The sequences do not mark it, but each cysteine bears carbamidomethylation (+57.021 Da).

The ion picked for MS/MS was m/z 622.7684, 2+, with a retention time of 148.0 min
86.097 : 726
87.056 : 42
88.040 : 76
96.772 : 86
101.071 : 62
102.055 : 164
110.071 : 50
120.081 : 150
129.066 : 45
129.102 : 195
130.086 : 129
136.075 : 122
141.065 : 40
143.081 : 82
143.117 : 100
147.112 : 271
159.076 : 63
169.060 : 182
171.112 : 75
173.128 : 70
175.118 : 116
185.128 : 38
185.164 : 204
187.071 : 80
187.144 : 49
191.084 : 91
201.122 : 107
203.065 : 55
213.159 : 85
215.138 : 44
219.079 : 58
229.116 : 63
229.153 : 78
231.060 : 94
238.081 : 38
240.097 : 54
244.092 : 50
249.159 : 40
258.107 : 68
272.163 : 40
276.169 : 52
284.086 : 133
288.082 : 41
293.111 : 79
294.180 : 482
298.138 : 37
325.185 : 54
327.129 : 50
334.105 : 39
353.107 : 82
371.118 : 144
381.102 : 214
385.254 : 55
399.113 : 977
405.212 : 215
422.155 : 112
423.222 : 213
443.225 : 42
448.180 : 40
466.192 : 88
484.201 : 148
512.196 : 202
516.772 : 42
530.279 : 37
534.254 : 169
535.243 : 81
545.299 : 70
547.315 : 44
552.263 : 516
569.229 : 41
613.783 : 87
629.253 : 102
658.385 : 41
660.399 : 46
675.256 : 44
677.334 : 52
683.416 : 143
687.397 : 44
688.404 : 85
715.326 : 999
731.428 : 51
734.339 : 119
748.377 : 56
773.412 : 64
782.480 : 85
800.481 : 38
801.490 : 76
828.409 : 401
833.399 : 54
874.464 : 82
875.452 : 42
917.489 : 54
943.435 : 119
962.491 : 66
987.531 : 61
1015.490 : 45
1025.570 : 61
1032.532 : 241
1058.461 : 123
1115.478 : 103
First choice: EGN(+0.98)DLYEEFK
Confidence: confident
Alternatives: n/a
Theoretical neutral mass: 1243.5245 Da
Error: -1.8 ppm
Matched intensity: 61%
Neutral mass: 1243.522 Da
Residues the ladder does not order: none
Marked peaks: 147.112: y1, 294.180: y2, 423.222: y3, 552.263: y4, 715.326: y5, 828.409: y6, 943.435: y7, 1058.461: y8, 1115.478: y9, 187.071: b2, 129.102: y1-H2O, 130.086: y1-NH3, 276.169: y2-H2O, 405.212: y3-H2O, 534.254: y4-H2O, 169.060: b2-H2O, 284.086: b3-H2O, 399.113: b4-H2O, 512.196: b5-H2O, 675.256: b6-H2O, 102.055: a1, 159.076: a2, 201.122: int DL-CO, 203.065: int N(+0.98)D-CO, 229.116: int DL, 231.060: int N(+0.98)D, 288.082: int GN(+0.98)D, 293.111: int YE, 422.155: int YEE, 86.097: immonium L/I, 88.040: immonium D, 120.081: immonium F, 136.075: immonium Y

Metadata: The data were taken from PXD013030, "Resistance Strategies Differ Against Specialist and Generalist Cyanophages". Sample conditions: organism: Synechococcus; treatment: cyanophage infection. Digest: trypsin. The instrument was Q Exactive, and the fragmentation method was HCD.